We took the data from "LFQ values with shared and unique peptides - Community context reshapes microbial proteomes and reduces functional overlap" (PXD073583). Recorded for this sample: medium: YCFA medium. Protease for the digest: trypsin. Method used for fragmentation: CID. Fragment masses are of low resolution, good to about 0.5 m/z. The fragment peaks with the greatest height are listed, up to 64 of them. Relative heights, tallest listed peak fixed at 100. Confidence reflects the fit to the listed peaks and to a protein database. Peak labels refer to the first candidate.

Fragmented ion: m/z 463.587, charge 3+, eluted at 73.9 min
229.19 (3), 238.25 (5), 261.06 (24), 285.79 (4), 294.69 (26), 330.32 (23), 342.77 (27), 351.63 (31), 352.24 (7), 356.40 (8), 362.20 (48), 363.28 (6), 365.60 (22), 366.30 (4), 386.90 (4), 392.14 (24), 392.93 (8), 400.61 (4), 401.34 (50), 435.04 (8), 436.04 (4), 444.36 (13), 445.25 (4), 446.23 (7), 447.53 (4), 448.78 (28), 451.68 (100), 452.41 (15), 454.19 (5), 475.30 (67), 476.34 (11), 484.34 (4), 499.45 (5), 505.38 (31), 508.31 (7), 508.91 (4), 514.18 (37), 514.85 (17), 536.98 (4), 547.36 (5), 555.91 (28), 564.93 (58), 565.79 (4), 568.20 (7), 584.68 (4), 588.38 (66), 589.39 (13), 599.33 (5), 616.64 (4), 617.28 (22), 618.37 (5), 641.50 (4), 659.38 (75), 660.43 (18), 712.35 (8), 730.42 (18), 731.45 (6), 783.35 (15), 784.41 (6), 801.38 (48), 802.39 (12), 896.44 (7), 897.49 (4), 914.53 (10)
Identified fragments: [(261.06, "b_2 or y_3"), (294.69, "y_6++"), (330.32, "y_7++"), (362.20, "y_4"), (363.28, "y_4 isotope"), (365.60, "b_6++"), (386.90, "y_8++"), (401.34, "b_7++"), (444.36, "y_9++"), (448.78, "b_8-H2O++"), (475.30, "y_5"), (476.34, "y_5 isotope"), (505.38, "b_9-H2O++"), (508.31, "y_10++"), (514.18, "b_9++"), (555.91, "b_10-H2O++ or y_11-H2O++"), (564.93, "b_10++ or y_11++"), (588.38, "y_6"), (589.39, "y_6 isotope"), (599.33, "b_5-H2O"), (617.28, "b_5"), (618.37, "b_5 isotope"), (659.38, "y_7"), (660.43, "y_7 isotope"), (712.35, "b_6-H2O"), (730.42, "b_6"), (731.45, "b_6 isotope"), (783.35, "b_7-H2O"), (784.41, "b_7-H2O isotope"), (801.38, "b_7"), (802.39, "b_7 isotope"), (896.44, "b_8-H2O"), (914.53, "b_8")]
Call: EMLQDIAILTGGK
Confidence: 99%
Alternatives: none close
Molecular formula: C60H105N15O20S
Calculated monoisotopic mass: 1387.7381 Da
Bonds covered: 7 of 12
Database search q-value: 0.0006
From protein: Chaperonin GroEL (groEL, A0A1M5YVS5)
Species: Butyrivibrio fibrisolvens
Measured neutral mass: 1387.739 Da